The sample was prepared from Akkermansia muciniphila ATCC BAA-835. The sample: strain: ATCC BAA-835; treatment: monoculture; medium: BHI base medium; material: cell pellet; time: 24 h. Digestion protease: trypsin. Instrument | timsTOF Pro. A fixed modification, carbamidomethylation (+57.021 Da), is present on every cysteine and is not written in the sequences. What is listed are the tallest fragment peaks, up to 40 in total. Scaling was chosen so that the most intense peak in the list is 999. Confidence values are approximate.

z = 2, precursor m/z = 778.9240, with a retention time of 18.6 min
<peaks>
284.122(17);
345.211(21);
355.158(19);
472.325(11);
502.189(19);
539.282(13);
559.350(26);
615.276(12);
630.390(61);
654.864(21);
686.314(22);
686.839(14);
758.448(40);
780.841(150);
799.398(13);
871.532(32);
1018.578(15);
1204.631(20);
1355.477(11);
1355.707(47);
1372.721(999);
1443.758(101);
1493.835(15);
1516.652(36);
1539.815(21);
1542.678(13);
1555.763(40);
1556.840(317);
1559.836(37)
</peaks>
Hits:
1) IAPADAM[+15.9949]LQASAILR (high, 99%)
PTMs: oxidation on M7
Molecular formula: C67H117N19O21S
Calculated mass: 1555.8392 Da
Mass error: -3.7 ppm
Intensity explained: 79%
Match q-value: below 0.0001
From protein: DNA-directed RNA polymerase subunit alpha (rpoA, B2UL53)
Protein positions: 221-235
Organism: Akkermansia muciniphila
Observed mass: 1555.833 Da
Annotated peaks:
<peaks>
284.122(17) (int(PAD));
345.211(21) (n/a);
355.158(19) (int(APAD));
472.325(11) (y4+);
502.189(19) (n/a);
539.282(13) (b6+);
559.350(26) (y5+);
615.276(12) (int(PADAM[+15.9949]L));
630.390(61) (y6+);
654.864(21) (n/a);
686.314(22) (b7+);
686.839(14) (n/a);
758.448(40) (y7+);
780.841(150) (n/a);
799.398(13) (b8+);
871.532(32) (y8+);
1018.578(15) (n/a);
1204.631(20) (y11+);
1355.477(11) (n/a);
1355.707(47) (n/a);
1372.721(999) (y13+);
1443.758(101) (y14+);
1493.835(15) (n/a);
1516.652(36) (n/a);
1539.815(21) (n/a);
1542.678(13) (n/a);
1555.763(40) (n/a);
1556.840(317) (p+);
1559.836(37) (n/a)
</peaks>